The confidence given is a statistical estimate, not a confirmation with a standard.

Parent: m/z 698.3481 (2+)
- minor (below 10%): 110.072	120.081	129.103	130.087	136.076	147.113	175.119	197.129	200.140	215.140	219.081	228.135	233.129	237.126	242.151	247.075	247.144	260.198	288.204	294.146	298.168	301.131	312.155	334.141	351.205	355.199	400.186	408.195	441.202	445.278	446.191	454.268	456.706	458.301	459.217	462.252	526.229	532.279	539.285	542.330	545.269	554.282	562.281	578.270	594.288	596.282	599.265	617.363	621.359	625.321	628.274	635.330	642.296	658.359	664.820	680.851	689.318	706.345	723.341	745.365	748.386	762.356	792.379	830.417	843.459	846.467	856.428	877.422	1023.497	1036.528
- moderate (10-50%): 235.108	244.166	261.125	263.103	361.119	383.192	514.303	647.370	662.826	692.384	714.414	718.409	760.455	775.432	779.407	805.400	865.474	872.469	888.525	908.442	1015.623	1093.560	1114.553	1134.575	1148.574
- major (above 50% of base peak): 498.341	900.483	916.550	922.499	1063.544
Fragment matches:
- 147.113: y1 +K
- 260.198: y2 +I
- 445.278: y4 +NA
- 617.363: y6 +TA
- 718.409: y7 +T
- 865.474: y8 +F
- 922.499: y9 +G
- 247.075: b2 +DM
- 361.119: b3 +N
- 129.103: y1-H2O
- 130.087: y1-NH3
- 219.081: a2
- 120.081: imm. F
Suggested sequence: DMNIGFTTANAIK (90%)
Modified residues: none
Precursor error: -3.4 ppm
Backbone bonds with an ion: 9 of 12
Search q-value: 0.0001
Observed mass: 1394.682 Da

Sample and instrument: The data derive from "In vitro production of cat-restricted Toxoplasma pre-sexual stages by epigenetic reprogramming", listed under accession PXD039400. Species in the dataset: Homo sapiens and Toxoplasma gondii RH. Conditions of this sample: strain: RH AP2XII-1 mAID / AP2XI-2 mAID; material: infected human foreskin fibroblast cells; genotype: AP2XII-1 and AP2XI-2 conditional double knockdown (auxin-inducible degron); treatment: indole-3-acetic acid (AP2 depletion); time: 48 h; medium: DMEM with 10% fetal bovine serum. Digestion: trypsin. Acquired on Q Exactive HF.